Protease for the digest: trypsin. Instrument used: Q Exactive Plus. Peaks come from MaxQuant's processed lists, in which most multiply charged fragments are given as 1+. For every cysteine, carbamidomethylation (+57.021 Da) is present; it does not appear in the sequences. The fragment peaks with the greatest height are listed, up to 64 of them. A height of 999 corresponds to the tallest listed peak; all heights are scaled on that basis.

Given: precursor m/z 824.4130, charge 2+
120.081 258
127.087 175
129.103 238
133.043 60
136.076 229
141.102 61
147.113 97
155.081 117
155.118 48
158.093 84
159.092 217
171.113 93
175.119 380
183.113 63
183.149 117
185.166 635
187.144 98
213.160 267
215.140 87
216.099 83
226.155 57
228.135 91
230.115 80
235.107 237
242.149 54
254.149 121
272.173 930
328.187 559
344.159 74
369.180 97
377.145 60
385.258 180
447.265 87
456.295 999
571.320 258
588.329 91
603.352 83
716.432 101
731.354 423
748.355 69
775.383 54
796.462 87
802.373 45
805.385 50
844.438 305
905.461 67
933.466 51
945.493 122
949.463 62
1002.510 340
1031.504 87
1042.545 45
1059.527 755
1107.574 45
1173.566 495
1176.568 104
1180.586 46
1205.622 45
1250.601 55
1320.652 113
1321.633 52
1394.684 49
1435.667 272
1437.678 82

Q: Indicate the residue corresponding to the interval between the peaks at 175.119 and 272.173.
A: That is a gap of 97.054, so it matches proline (P) (residue mass 97.053).

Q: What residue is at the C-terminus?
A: Arginine (R)

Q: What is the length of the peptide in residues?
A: The peptide is 15 residues long.

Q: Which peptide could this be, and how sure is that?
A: LVDFNGGTLCN[Deamidated]AIPR (confidence 99%)

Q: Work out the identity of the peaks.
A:
- 120.081: imm(F)
- 133.043: imm(C(cam))
- 158.093: y1-NH3
- 175.119: y1
- 185.166: a2
- 187.144: internal TL-CO
- 213.160: b2
- 215.140: internal TL
- 216.099: internal GGT
- 272.173: y2
- 328.187: b3
- 377.145: internal DFN
- 385.258: y3
- 456.295: y4
- 571.320: y5
- 731.354: y6
- 844.438: y7
- 945.493: y8
- 1002.510: y9
- 1059.527: y10
- 1173.566: y11
- 1320.652: y12
- 1435.667: y13